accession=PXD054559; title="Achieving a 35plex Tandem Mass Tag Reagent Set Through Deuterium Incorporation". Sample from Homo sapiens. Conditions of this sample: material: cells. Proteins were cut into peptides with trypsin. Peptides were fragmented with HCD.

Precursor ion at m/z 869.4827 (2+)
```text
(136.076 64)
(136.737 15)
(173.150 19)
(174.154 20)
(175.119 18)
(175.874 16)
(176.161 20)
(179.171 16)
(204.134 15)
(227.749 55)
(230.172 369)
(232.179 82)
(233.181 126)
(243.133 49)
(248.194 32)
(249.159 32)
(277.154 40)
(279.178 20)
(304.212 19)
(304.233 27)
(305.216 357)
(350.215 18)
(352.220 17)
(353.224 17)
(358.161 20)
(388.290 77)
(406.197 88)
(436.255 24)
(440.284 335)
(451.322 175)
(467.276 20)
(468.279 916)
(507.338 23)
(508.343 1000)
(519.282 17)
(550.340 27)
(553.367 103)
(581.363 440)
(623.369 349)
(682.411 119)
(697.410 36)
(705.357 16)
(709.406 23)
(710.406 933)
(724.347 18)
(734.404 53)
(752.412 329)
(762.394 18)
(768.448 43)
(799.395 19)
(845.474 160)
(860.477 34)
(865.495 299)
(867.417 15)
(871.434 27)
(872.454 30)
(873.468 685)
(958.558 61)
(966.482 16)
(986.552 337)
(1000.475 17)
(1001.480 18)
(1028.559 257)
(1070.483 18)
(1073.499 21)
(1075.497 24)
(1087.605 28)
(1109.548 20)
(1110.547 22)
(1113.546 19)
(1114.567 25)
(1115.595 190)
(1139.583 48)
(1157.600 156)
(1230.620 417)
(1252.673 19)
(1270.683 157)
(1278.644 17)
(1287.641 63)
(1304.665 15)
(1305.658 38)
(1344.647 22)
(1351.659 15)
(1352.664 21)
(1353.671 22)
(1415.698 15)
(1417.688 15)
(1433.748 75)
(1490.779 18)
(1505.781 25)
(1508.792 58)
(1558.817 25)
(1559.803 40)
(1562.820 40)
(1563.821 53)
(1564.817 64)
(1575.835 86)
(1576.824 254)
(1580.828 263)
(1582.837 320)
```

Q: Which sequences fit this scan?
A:
  (+304.21)-YLEYLEDGK(+304.21), almost certain, 99%

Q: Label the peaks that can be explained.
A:
136.076 Y immonium
243.133 int. LE
249.159 int. YL-CO
277.154 int. YL
305.216 tag ion
358.161 int. LED
406.197 int. LEY
440.284 a1
451.322 y1
468.279 b1
508.343 y2
519.282 int. LEYL
553.367 a2
581.363 b2
623.369 y3
682.411 a3
710.406 b3
734.404 y4-H2O
752.412 y4
845.474 a4
860.477 parent-H2O++
865.495 y5
873.468 b4
958.558 a5
986.552 b5
1028.559 y6
1087.605 a6
1115.595 b6
1139.583 y7-H2O
1157.600 y7
1230.620 b7
1252.673 y8-H2O
1270.683 y8
1287.641 b8

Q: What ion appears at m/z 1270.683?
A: m/z 1270.683 is due to y8, that is, the last 8 residues (LEYLEDGK), charge 1+.

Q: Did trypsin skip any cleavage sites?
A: No site was missed.

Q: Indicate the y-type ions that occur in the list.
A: y1, y2, y3, y4, y5, y6, y7 and y8.